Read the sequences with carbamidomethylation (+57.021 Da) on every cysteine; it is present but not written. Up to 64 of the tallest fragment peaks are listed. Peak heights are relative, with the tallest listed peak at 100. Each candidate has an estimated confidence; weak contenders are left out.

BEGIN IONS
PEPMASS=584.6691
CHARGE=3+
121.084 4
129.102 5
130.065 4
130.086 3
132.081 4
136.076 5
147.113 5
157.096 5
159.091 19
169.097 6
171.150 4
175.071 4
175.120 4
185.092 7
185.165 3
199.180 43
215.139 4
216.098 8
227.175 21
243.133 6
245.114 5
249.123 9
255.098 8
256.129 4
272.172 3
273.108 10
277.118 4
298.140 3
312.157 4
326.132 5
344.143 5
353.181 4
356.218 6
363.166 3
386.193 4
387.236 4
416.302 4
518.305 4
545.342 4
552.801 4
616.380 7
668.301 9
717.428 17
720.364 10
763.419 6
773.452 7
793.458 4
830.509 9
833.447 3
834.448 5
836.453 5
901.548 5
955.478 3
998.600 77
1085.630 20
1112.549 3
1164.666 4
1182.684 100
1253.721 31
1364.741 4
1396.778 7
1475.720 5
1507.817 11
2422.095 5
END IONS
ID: LLEE(+14.02)APSPALTAELRK (0.90)
Mods: methylation on E4 | Intensity explained: 75% | Bonds covered: 13 of 15 | Precursor neutral mass: 1750.985 Da | Residues whose order the peaks leave open: L14-R15
Identified fragments: 1182.68 y11; 998.60 y9; 199.18 a2; 1253.72 y12; 227.18 b2; 1085.63 y10; 717.43 y6; 1507.82 y14-H2O; 273.11 internal EE(+14.02); 830.51 y7; 255.10 internal EE(+14.02)-H2O; 185.09 internal PS; 1396.78 y13; 616.38 y5; 169.10 internal AP; 763.42 y14²⁺; 243.13 internal LE; 356.22 b3; 129.10 y1-H2O; 245.11 internal EE(+14.02)-CO; 147.11 y1; 901.55 y8; 344.14 internal EE(+14.02)A; 157.10 internal PS-CO; 326.13 internal EE(+14.02)A-H2O; 386.19 internal LEE(+14.02); 1164.67 y11-H2O; 416.30 y3; 545.34 y4; 215.14 internal LT; 256.13 internal APS; 312.16 internal E(+14.02)AP; 353.18 internal APSP; 130.09 y1-NH3; 833.45 b8-H2O

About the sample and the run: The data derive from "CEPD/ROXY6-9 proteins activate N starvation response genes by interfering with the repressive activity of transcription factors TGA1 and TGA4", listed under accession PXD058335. This one is from Arabidopsis thaliana. For digestion, trypsin was used. What were the spectra measured on? Q Exactive HF. These are deconvoluted peaks, so an ion of higher charge, the precursor included, can appear at its 1+ m/z.